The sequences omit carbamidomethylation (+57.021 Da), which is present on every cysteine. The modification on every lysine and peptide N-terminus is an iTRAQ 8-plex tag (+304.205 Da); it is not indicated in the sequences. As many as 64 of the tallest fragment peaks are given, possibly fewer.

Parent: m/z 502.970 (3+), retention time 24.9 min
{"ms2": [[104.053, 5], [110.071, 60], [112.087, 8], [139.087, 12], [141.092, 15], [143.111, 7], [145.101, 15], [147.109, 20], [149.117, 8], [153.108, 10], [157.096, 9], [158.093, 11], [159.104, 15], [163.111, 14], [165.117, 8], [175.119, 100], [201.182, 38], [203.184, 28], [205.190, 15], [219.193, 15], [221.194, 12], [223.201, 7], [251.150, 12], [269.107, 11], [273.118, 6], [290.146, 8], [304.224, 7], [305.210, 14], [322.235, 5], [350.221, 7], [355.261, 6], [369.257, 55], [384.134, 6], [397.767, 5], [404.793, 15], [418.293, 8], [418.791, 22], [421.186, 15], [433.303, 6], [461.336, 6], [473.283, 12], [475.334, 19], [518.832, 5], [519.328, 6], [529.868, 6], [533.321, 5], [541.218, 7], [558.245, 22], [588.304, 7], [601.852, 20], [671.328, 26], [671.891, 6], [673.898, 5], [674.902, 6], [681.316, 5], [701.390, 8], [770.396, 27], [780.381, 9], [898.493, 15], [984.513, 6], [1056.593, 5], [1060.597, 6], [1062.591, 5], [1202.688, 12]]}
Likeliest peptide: KVLHMDR (very strong, 99%)
Molecular formula: C52[13C]14H115N19[15N]2O16S; Share of listed intensity explained: 49%; Bonds covered: 6 of 6; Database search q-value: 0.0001; Stretches of unproven order: none
Explained peaks:
- imm(M), 104.053
- imm(H), 110.071
- imm(R-NH3), 112.087
- y1-NH3, 158.093
- y1, 175.119
- int LH, 251.150
- int HM, 269.107
- y2-NH3, 273.118
- y2, 290.146
- intact tag, 305.210
- int VLH, 350.221
- b1^2, 369.257
- int HMD, 384.134
- b2^2, 418.791
- y3, 421.186
- b3^2, 475.334
- y4-NH3, 541.218
- y4, 558.245
- y5, 671.328
- y6, 770.396

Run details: The sample derives from Capra hircus. Ovarian proteins extracted, trypsin digested, iTRAQ labelled and pooled; Easy-nLC 1200 C18 nano-LC (60 min gradient) coupled to Orbitrap Exploris 480, nano-ESI positive, data-dependent acquisition with HCD. Conditions of this sample: strain: Anhui white goat; material: ovary; itraq mix: prepubertal and pubertal ovaries. The enzyme used for digestion was trypsin.